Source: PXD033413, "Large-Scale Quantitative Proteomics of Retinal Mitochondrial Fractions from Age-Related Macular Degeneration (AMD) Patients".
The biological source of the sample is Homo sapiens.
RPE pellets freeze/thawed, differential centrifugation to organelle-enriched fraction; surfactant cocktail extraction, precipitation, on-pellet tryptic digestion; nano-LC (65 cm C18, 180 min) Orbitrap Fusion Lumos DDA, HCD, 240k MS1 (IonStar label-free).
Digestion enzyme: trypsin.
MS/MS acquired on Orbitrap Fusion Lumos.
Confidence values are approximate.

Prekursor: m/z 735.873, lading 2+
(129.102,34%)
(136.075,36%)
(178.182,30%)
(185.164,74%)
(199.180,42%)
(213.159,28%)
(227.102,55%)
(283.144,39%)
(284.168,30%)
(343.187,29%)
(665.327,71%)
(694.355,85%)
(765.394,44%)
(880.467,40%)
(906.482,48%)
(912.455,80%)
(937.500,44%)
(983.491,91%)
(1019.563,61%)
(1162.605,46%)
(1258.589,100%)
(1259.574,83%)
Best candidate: VLSGMAFAGFVSER
Assignment confidence: probable
Cleavages seen: 5 of 13
Protein match: Myotubularin-related protein 13 (SBF2, Q86WG5)
Location: 407-420
Order not fixed by the main ion series: V1-L2, S3-M5, G9-R14
Explained peaks: 185.164 (a2) | 213.159 (b2) | 694.355 (y6) | 765.394 (y7) | 912.455 (y8) | 983.491 (y9) | 1258.589 (y12)